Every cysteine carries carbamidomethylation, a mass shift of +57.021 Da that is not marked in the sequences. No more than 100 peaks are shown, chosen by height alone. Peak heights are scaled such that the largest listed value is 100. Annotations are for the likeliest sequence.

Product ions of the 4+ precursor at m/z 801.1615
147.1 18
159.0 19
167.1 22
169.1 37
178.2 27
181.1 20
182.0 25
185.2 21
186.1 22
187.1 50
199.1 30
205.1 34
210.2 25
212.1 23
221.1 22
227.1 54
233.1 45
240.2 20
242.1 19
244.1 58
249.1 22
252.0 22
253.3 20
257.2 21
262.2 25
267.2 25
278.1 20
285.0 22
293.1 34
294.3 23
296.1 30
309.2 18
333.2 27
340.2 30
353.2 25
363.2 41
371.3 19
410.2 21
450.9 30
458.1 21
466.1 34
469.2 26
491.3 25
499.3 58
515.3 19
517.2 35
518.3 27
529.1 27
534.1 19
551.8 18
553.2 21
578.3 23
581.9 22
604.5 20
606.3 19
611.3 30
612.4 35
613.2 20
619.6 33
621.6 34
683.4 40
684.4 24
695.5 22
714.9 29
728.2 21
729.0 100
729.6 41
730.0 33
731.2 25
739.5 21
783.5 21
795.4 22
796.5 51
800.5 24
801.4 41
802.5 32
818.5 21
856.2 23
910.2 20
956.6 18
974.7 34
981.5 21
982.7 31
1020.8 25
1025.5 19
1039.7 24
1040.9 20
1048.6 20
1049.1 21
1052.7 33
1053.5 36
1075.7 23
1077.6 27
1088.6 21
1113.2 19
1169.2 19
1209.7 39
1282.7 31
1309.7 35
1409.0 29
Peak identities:
187.1 → b2-H2O
205.1 → b2
244.1 → b3-H2O
262.2 → b3
491.3 → y8 2+
612.4 → y4
683.4 → y5
796.5 → y6
818.5 → y15 2+
981.5 → y8
1048.6 → y19 2+
1052.7 → y9
1075.7 → b20 2+
1088.6 → b10-H2O
1169.2 → y21 2+
1282.7 → y23 2+
1309.7 → y12
1409.0 → y13
Candidate: FGGEFTPELQANFQKVVTGVANALAHRYH (confidence 0.99)
Molecular formula: C146H217N41O41
Theoretical neutral mass: 3200.6156 Da
Error: +0.4 ppm
Backbone bonds with an ion: 13 of 28
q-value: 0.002
Precursor neutral mass: 3200.617 Da

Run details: Proteolytic enzyme: trypsin. The fragments were produced by HCD. Fragment masses are of low resolution, good to about 0.5 m/z.